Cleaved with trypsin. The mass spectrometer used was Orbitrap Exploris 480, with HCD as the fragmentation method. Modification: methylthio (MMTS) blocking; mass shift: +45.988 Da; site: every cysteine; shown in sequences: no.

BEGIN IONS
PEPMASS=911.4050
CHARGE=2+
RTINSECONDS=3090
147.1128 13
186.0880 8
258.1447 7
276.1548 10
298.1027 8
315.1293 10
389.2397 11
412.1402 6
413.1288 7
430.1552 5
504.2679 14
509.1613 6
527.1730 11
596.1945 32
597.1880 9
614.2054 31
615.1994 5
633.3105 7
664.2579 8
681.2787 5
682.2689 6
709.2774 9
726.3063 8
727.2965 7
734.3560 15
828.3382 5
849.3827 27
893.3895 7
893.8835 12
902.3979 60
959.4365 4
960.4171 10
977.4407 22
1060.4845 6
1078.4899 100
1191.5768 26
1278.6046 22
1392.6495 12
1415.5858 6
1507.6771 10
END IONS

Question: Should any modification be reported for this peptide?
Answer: No.

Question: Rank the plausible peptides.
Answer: QGEDNSITQDTEDLEK
Certainty: 99%

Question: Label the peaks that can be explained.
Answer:
m/z 147.1128: y1
m/z 186.0880: b2
m/z 258.1447: y2-H2O
m/z 276.1548: y2
m/z 298.1027: b3-NH3
m/z 315.1293: b3
m/z 389.2397: y3
m/z 413.1288: b4-NH3
m/z 430.1552: b4
m/z 504.2679: y4
m/z 527.1730: b5-NH3
m/z 614.2054: b6-NH3
m/z 633.3105: y5
m/z 726.3063: b7-H2O
m/z 727.2965: b7-NH3
m/z 734.3560: y6
m/z 828.3382: b8-NH3
m/z 849.3827: y7
m/z 902.3979: precursor-H2O++
m/z 959.4365: y8-H2O
m/z 960.4171: y8-NH3
m/z 977.4407: y8
m/z 1060.4845: y9-H2O
m/z 1078.4899: y9
m/z 1191.5768: y10
m/z 1278.6046: y11
m/z 1392.6495: y12
m/z 1507.6771: y13